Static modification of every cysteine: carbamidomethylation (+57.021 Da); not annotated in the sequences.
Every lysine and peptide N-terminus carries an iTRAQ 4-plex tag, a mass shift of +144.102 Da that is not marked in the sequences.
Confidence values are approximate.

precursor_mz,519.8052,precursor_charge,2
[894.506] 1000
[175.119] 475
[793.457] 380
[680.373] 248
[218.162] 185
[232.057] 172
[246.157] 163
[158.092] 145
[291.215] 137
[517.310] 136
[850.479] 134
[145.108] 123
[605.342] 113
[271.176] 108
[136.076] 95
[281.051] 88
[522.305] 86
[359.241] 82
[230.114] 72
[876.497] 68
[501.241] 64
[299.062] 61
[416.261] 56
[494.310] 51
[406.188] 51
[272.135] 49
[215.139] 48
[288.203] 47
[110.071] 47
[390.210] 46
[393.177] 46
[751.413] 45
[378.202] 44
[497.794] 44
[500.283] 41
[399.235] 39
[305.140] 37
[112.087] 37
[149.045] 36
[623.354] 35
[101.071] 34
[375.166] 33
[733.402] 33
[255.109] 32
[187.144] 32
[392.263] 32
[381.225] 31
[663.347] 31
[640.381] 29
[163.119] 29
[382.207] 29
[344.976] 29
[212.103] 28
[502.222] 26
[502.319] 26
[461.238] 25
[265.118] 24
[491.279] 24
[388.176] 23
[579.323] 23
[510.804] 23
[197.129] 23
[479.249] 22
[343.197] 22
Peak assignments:
175.119	y1
288.203	y2
416.261	y3
517.310	y4
680.373	y5
793.457	y6
246.157	b1
359.241	b2
522.305	b3
623.354	b4
751.413	b5
158.092	y1-NH3
271.176	y2-NH3
399.235	y3-NH3
500.283	y4-NH3
663.347	y5-NH3
605.342	b4-H2O
733.402	b5-H2O
218.162	a1
494.310	a3
510.804	precursor-H2O²⁺
212.103	int. TQ-H2O
230.114	int. TQ
265.118	int. YT
343.197	int. TQI
375.166	int. YTQ-H2O
378.202	int. LYT
393.177	int. YTQ
101.071	Q immonium
112.087	R-NH3 immonium
136.076	Y immonium
145.108	intact tag
Putative peptide: TLYTQIR
Match confidence: 0.99
PTMs: only the fixed ones
Chemical formula: C44[13C]3H79N12[15N]O13
Explained intensity: 55%
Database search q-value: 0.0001
Protein: COP9 signalosome complex subunit 1 (Gps1, Q99LD4)
Taxon: Mus musculus
Precursor neutral mass: 1037.596 Da
Residues the ladder does not order: none

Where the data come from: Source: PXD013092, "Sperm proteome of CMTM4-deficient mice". Taxonomy: Mus musculus. Cleaved with trypsin. These spectra were measured on Q Exactive.